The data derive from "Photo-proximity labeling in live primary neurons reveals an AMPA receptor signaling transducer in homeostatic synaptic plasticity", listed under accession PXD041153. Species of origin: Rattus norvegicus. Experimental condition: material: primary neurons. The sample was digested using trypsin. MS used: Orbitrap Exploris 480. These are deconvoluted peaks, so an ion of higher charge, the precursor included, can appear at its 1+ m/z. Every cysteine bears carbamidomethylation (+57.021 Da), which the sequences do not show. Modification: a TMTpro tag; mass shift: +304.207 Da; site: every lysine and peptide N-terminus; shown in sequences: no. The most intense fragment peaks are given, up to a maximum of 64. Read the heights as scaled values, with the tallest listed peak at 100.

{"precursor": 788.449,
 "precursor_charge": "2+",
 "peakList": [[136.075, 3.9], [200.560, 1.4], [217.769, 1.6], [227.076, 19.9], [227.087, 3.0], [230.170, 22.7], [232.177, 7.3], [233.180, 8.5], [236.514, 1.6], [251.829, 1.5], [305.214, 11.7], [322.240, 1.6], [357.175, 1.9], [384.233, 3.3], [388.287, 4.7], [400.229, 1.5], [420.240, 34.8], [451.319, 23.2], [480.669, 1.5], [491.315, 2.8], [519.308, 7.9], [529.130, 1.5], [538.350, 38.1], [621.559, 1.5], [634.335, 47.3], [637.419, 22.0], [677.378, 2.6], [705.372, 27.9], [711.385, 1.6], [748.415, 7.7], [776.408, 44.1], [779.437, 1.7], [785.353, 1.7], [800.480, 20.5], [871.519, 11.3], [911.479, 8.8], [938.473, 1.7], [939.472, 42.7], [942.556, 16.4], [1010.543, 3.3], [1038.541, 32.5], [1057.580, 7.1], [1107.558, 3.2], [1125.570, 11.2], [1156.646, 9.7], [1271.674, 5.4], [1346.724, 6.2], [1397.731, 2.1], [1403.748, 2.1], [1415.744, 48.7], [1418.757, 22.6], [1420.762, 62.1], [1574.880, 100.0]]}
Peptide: DVDAAYVSK, probability 0.99
Calculated mass: 1574.8801 Da; Explained intensity: 57%; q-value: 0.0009; Measured neutral mass: 1574.883 Da; Order not shown by the fragments: none
Peak identities: 136.075 Imm-Y; 305.214 intact tag; 357.175 int VDAA; 420.240 b1; 451.319 y1; 491.315 a2; 519.308 b2; 538.350 y2; 634.335 b3; 637.419 y3; 677.378 a4; 705.372 b4; 748.415 a5; 776.408 b5; 779.437 parent-H2O++; 800.480 y4; 871.519 y5; 911.479 a6; 939.472 b6; 942.556 y6; 1010.543 a7; 1038.541 b7; 1057.580 y7; 1107.558 b8-H2O; 1125.570 b8; 1156.646 y8